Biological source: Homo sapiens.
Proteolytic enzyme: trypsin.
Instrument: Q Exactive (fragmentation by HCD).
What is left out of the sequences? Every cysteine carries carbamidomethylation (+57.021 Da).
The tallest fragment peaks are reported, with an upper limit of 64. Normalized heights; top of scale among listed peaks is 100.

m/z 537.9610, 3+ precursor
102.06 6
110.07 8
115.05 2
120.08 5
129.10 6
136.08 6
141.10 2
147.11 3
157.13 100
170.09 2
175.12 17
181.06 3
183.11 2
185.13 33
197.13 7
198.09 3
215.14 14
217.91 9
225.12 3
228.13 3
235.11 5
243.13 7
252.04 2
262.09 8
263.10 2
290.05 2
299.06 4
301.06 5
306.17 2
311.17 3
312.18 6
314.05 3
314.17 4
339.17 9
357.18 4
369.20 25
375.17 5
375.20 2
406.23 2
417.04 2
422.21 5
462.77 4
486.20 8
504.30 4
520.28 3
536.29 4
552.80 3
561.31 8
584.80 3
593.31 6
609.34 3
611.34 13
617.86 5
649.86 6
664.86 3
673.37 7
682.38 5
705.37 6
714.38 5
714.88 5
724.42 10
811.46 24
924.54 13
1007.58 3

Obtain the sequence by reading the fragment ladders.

Precursor m/z 537.9610 at 3+ works out to 1610.861 Da neutral mass.

The y ladder begins at 19.018 (water plus a proton) and is read from the C-terminus:
y1 175.12: +156.10 = R
y2 312.18: +137.06 = H
y3 369.20: +57.02 = G
y 611.34: +242.14 = tentatively E + L/I, or K + N, order unknown
y 724.42: +113.08 = L/I
y 811.46: +87.04 = S
y 924.54: +113.08 = L/I
Difference between MH+ and the last y ion: 687.33 = an unread stretch

Series: b; read from: N-terminus; start: a proton (1.007):
b2 185.13: +184.12 = tentatively A + L/I, order unknown
b3 314.17: +129.04 = E

Between the cleavages of b 314.17 and y 924.54, by the precursor mass: 374.17 = an unread stretch

Combined: [184.12 Da]E[374.17 Da]LSL[242.14 Da]GHR. These steps give only the mass of each gap. Each L may be isoleucine.

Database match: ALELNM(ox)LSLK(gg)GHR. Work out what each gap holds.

184.12: AL, 184.121 by calculation
374.17: LNM(ox), 374.162 by calculation
242.14: K(gg), 242.138 by calculation
Its calculated mass is 1610.856 Da, and the precursor gives 1610.861.

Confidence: confident, 99%
Assigned peaks: 175.12 y1, 312.18 y2, 369.20 y3, 611.34 y4, 306.17 y4(2+), 724.42 y5, 811.46 y6, 406.23 y6(2+), 924.54 y7, 462.77 y7(2+), 536.29 y8(2+), 593.31 y9(2+), 649.86 y10(2+), 714.38 y11(2+), 185.13 b2, 314.17 b3, 1007.58 y8-64, 504.30 y8-64(2+), 561.31 y9-64(2+), 584.80 y9-17(2+), 617.86 y10-64(2+), 682.38 y11-64(2+), 705.37 y11-18(2+), 157.13 a2, 215.14 int(LE-28), 225.12 int(LE-18), 228.13 int(LN), 243.13 int(LE), 262.09 int(NM(ox)), 339.17 int(ELN-18), 357.18 int(ELN), 375.17 int(LNM(ox)), 102.06 immonium E, 110.07 immonium H, 714.88 y11(2+) M+1